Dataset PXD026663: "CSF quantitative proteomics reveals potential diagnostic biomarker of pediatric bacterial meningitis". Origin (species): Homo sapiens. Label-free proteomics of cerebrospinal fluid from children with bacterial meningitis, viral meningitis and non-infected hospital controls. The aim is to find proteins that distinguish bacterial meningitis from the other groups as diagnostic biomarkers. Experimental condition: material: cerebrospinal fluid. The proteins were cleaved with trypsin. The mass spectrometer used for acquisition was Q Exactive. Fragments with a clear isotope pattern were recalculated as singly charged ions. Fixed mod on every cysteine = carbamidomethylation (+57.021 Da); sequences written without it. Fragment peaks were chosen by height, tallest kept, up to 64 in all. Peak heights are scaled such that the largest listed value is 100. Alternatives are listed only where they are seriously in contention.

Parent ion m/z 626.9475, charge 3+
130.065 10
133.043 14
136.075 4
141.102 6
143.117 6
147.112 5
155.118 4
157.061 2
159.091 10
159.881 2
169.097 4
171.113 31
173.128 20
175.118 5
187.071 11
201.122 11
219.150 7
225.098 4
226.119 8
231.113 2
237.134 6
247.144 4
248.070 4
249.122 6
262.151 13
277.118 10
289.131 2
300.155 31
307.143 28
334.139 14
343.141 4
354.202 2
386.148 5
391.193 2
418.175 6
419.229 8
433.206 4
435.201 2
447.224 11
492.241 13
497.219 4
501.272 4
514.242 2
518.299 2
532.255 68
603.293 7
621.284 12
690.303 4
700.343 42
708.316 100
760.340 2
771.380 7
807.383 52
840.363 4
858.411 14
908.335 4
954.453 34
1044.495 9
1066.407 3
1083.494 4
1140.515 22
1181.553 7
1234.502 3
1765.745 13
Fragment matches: 147.112 = y1 +K, 307.143 = y2 +C, 435.201 = y3 +Q, 532.255 = y4 +P, 603.293 = y5 +A, 700.343 = y6 +P, 771.380 = y7 +A, 858.411 = y8 +S, 1044.495 = y9 +W, 1181.553 = y10 +H, 1765.745 = y15, 201.122 = b2 +LS, 418.175 = b7++, 289.131 = y2-H2O, 514.242 = y9-NH3++, 343.141 = b3-H2O, 173.128 = a2, 386.148 = internal PQC, 133.043 = immonium C(cam), 136.075 = immonium Y, 159.091 = immonium W
Proposed sequence: LSCSYSHWSAPAPQCK
Estimated confidence: high
Alternative assignments: -
Elemental formula: C81H119N23O25S2
Precursor error: +0.9 ppm
Matched intensity: 37%
Bond coverage: 12 of 15
Protein: C4b-binding protein alpha chain (C4BPA, P04003)
Protein's organism: Homo sapiens